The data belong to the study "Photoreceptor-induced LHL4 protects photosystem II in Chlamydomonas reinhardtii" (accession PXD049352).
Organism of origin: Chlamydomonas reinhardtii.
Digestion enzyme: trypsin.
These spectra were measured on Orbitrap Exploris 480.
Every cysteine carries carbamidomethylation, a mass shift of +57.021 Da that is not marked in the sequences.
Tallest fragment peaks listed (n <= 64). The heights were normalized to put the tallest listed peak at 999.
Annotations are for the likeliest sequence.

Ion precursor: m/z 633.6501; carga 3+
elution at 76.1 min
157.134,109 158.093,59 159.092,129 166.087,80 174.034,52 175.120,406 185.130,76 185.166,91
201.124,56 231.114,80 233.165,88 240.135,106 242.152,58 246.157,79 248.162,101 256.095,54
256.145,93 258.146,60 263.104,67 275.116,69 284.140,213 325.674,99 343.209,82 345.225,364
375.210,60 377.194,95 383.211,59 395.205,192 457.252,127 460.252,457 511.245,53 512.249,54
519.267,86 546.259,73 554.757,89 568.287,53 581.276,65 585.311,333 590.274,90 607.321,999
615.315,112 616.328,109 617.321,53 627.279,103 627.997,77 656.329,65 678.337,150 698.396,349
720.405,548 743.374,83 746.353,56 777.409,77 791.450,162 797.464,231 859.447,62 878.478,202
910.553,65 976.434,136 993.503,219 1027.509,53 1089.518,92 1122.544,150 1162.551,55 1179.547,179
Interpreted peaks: 175.120 [y1]; 246.157 [y2]; 345.225 [y3]; 460.252 [y4]; 607.321 [y5]; 720.405 [y6]; 791.450 [y7]; 878.478 [y8]; 993.503 [y9]; 1122.544 [y10]; 258.146 [b2]; 395.205 [b3]; 678.337 [b5]; 777.409 [b6]; 511.245 [b8 2+]; 554.757 [b9 2+]; 1179.547 [b10]; 590.274 [b10 2+]; 158.093 [y1-NH3]; 240.135 [b2-H2O]; 377.194 [b3-H2O]; 581.276 [b10-H2O 2+]; 157.134 [int(AL-CO)]; 185.130 [int(AL)]; 256.145 [int(PW-CO)]; 263.104 [int(FD)]; 284.140 [int(PW)]; 383.211 [int(PWV)]; 512.249 [int(PWVE)]; 627.279 [int(PWVED)]; 159.092 [imm. W]
Rank 1: KEHPWVEDSALFDVAR (very high, 99%)
Bonds covered: 13 of 15; Precursor neutral mass: 1897.928 Da